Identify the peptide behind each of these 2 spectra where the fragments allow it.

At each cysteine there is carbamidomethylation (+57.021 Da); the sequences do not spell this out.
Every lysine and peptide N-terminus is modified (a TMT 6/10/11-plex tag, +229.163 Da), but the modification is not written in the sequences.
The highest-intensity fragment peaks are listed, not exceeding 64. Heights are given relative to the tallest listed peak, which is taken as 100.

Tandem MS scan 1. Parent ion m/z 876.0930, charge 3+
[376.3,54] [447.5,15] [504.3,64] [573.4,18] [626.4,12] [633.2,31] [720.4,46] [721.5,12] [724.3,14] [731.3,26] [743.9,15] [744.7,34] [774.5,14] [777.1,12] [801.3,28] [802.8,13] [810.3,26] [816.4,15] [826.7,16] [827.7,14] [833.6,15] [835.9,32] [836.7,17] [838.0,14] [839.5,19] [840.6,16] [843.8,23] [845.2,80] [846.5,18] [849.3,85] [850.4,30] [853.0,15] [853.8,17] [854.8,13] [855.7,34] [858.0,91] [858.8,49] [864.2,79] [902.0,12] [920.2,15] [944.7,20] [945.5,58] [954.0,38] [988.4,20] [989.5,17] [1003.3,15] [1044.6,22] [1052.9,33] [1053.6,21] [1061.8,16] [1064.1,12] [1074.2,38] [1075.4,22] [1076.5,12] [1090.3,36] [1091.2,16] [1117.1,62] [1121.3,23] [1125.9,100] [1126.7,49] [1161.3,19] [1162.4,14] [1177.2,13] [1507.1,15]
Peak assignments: no assignments
Suggested sequence: not identified
Neutral mass: 2625.257 Da

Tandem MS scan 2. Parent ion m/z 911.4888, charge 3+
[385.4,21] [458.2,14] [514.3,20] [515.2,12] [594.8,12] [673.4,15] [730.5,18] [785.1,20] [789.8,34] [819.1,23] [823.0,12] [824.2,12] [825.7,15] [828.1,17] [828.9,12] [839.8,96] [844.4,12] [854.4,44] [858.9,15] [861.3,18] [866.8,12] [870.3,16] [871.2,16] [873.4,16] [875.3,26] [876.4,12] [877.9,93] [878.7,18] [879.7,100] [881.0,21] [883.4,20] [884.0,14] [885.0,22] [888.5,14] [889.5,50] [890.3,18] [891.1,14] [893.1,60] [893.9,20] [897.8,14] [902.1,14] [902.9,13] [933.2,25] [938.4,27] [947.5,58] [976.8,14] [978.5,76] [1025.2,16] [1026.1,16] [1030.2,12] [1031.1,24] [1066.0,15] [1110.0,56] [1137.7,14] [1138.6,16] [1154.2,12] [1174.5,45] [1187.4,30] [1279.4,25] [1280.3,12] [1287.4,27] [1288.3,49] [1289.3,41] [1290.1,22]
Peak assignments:
  839.8 y7
  877.9 y14++
  978.5 b8
  947.5 b15++
  1110.0 y19++ or b18++
  1174.5 b19++
  854.4 b13++
  789.8 b12++
  1187.4 y21++
  385.4 y3
  785.1 y12++
  514.3 y4
  1137.7 y10-NH3
  458.2 b2
  828.9 y13++
Suggested sequence: EVGSSSSDVSGKESVPVEEPLR 90%
Neutral mass: 2731.445 Da
Stretches of unproven order: G3-D8, G11-K12, S14-V15, P16-E18, P20-R22

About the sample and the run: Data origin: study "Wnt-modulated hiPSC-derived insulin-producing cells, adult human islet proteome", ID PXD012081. The sample derives from Homo sapiens. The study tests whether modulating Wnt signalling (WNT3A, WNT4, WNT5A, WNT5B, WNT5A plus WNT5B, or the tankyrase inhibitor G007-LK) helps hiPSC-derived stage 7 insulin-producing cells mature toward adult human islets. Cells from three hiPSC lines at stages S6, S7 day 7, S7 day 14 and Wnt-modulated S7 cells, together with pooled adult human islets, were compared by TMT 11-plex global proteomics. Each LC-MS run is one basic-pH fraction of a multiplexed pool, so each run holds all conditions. Protein cleavage by trypsin. The mass spectrometer used was Orbitrap Fusion, with CID as the fragmentation method. Fragment m/z values are accurate only to about 0.5.